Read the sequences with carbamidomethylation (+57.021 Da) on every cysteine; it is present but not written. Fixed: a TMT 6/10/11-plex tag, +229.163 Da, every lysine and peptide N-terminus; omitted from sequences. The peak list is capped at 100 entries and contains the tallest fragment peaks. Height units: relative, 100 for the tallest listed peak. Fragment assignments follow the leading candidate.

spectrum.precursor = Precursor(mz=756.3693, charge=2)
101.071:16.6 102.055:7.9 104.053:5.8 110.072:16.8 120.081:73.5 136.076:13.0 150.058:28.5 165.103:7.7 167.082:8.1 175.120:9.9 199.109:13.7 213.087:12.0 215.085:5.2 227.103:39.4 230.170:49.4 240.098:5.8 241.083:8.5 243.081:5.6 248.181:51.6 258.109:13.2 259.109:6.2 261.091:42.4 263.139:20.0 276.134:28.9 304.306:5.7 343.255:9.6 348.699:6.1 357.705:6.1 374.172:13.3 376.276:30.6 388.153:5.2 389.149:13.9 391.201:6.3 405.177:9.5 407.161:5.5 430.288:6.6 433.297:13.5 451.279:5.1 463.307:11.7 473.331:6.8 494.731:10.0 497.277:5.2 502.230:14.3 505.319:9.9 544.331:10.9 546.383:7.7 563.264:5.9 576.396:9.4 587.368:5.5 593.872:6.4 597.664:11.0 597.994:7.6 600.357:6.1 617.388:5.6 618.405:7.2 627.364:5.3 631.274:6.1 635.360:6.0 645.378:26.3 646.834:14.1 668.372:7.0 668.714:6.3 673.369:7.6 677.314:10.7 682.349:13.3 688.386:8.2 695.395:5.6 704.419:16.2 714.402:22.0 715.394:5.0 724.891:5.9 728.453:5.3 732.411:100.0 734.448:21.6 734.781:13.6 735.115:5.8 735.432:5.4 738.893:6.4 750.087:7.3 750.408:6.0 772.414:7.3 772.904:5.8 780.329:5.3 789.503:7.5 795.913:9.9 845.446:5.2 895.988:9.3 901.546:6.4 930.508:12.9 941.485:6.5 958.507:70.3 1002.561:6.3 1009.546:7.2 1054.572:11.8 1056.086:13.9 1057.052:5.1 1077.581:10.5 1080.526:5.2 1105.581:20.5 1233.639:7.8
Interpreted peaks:
mz,ion
150.058,y1
407.161,y3
780.329,y6
343.255,b1
430.288,b2
544.331,b3
645.378,b4
732.411,b5
958.507,b7
1105.581,b8
1233.639,b9
261.091,y2-H2O
389.149,y3-H2O
627.364,b4-H2O
714.402,b5-H2O
941.485,b7-NH3
617.388,a4
704.419,a5
930.508,a7
1077.581,a8
374.172,internal PEF
405.177,internal EFQ
502.230,internal PEFQ
631.274,internal PEFQE
101.071,imm(Q)
102.055,imm(E)
104.053,imm(M)
120.081,imm(F)
230.170,tag ion
Best match: LSNTSPEFQEM
Confidence: firm, 99%
Not ruled out: none close
PTMs: only the fixed ones
Chemical formula: C62[13C]4H103N14[15N]O23S
Calculated mass: 1510.7176 Da
Error: +4.2 ppm
Cleavages seen: 9 of 10
Protein: Phosphatidylinositol-3-phosphatase SAC1 (Sacm1l, Q9ES21)
Species: Rattus norvegicus
Specificity: one end was not made by the enzyme

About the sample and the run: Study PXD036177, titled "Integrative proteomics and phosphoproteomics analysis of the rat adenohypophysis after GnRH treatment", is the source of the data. The material is from Rattus norvegicus. Recorded for this sample: material: adenohypophysis; multiplexed conditions: negative control and GnRH (gonadorelin) treated. Proteolytic enzyme: trypsin. Tandem mass spectra were obtained on Q Exactive HF by means of HCD fragmentation.